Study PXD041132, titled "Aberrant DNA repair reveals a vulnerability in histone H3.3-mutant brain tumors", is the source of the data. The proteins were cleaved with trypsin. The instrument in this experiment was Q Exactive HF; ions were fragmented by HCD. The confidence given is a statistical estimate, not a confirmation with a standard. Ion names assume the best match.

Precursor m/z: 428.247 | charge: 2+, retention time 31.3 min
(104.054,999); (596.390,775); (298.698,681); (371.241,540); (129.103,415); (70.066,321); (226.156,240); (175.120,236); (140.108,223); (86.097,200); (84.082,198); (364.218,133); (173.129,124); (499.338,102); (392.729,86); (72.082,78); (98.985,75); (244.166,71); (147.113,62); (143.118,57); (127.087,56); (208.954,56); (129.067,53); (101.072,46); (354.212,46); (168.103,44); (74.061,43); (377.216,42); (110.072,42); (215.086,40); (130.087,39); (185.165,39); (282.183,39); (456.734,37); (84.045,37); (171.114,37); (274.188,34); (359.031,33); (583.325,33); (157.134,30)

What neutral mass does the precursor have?
854.479 Da, obtained as 2 × (m/z − 1.00728).

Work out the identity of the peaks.
y1 +R = 175.120; y2 +V = 274.188; y3 +P = 371.241; y4 +K = 499.338; y5 +P = 596.390; y5++ = 298.698; y6++ +M = 364.218; y7++ +G = 392.729; b2 +AG = 129.067; y3-NH3 = 354.212; a2 = 101.072; int(PK) = 226.156; P immonium = 70.066; V immonium = 72.082; K-NH3 immonium = 84.082; M immonium = 104.054

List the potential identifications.
AGMPKPVR - 0.99

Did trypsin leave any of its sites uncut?
The peptide contains none.

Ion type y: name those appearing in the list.
y1, y2, y3, y4, y5, y6 and y7.